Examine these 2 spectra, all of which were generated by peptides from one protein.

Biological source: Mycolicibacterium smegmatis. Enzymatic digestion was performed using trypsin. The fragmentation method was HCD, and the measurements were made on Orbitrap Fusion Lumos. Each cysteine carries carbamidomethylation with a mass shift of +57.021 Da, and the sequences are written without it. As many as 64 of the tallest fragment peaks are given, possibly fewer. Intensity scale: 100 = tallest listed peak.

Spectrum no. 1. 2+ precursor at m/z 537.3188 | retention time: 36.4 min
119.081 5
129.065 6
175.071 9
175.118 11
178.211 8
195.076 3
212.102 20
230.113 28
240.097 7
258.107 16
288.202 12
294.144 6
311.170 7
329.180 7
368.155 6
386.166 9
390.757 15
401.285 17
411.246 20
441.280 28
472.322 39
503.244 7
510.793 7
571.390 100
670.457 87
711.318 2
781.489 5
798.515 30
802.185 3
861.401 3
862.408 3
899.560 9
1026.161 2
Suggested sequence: SSTQVVALLR
ID confidence: high, 99%
Peak identities: {"175.118": "y1", "288.202": "y2", "401.285": "y3", "472.322": "y4", "571.390": "y5", "670.457": "y6", "798.515": "y7", "899.560": "y8", "175.071": "b2", "503.244": "b5", "781.489": "y7-17", "441.280": "y8-18^2+", "258.107": "b3-18", "386.166": "b4-18", "212.102": "internal TQ-18", "230.113": "internal TQ", "311.170": "internal TQV-18", "329.180": "internal TQV"}

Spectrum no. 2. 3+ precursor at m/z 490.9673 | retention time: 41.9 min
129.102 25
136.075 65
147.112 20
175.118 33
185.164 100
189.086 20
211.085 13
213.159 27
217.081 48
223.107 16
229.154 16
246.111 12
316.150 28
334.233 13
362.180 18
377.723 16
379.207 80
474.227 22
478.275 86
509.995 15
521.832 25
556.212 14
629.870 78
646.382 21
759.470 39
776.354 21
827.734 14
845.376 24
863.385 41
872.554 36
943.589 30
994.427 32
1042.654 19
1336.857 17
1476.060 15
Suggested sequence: IVSEVAIILRTEK
ID confidence: high, 99%
Peak identities: {"147.112": "y1", "646.382": "y5", "759.470": "y6", "872.554": "y7", "943.589": "y8", "1042.654": "y9", "521.832": "y9^2+", "629.870": "y11^2+", "213.159": "b2", "129.102": "y1-18", "185.164": "a2", "316.150": "internal VSE"}
Apparently also in the isolation window: FDRIDESMVFGR (3+), giving y1 175.118, y3 379.207, y4 478.275, b6 776.354, b7 863.385, b8 994.427

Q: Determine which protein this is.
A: Glycerol-3-phosphate dehydrogenase (MSMEG_1736, A0QT70).

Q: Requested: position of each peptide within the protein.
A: SSTQVVALLR (202-211), IVSEVAIILRTEK (275-287).

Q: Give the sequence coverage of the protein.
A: Out of 581 residues, 23; that is 4%.